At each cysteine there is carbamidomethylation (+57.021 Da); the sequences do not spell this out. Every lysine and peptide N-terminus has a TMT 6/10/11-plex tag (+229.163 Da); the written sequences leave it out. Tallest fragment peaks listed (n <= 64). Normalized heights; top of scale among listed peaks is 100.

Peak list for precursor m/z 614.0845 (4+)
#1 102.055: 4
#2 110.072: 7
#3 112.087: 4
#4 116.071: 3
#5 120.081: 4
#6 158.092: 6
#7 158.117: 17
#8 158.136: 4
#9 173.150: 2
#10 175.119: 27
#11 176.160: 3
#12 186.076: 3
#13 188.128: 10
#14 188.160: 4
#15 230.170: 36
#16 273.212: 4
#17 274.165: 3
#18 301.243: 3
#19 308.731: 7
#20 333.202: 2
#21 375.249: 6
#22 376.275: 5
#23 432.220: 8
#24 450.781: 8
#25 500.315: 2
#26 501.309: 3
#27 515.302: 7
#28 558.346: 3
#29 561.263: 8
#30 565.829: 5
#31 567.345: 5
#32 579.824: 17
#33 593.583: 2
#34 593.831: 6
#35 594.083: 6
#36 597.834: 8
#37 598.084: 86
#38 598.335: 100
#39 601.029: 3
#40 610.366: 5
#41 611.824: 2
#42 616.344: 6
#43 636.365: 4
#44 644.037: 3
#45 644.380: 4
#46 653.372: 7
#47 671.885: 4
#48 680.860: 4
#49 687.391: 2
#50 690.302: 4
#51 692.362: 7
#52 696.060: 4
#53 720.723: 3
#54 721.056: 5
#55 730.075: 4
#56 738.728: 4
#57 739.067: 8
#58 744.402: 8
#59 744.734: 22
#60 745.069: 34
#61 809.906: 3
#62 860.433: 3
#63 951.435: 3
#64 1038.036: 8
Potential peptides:
1. M[Oxidation]KTEEELAKEEQER (confidence 90%)
PTMs: oxidation on M1
Chemical formula: C95[13C]12H180N23[15N]3O36S
Intensity explained: 50%
Backbone bonds with an ion: 8 of 13
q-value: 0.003
Species: Mus musculus
Peak labels: 102.055 imm(E) | 112.087 imm(R-NH3) | 158.092 y1-NH3 | 175.119 y1 | 230.170 intact tag | 432.220 y3 | 561.263 y4 | 598.084 prec-CH4SO^4 | 598.335 prec-CH4SO^4+i | 611.824 b6^2 | 616.344 y8^2 | 680.860 y9^2 | 690.302 y5 | 809.906 y11^2 | 860.433 y12^2

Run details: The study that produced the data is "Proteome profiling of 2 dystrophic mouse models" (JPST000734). Taxonomy: Mus musculus. Recorded for this sample: strain: C57BL/6 background; material: tibialis anterior muscle; health: mixed: healthy and Duchenne muscular dystrophy models; multiplexed genotypes: wild type, mdx, mdx52 (3 mice each); fraction: IEF fraction 52. Cleavage enzyme: trypsin. Instrument: Q Exactive (fragmentation by HCD).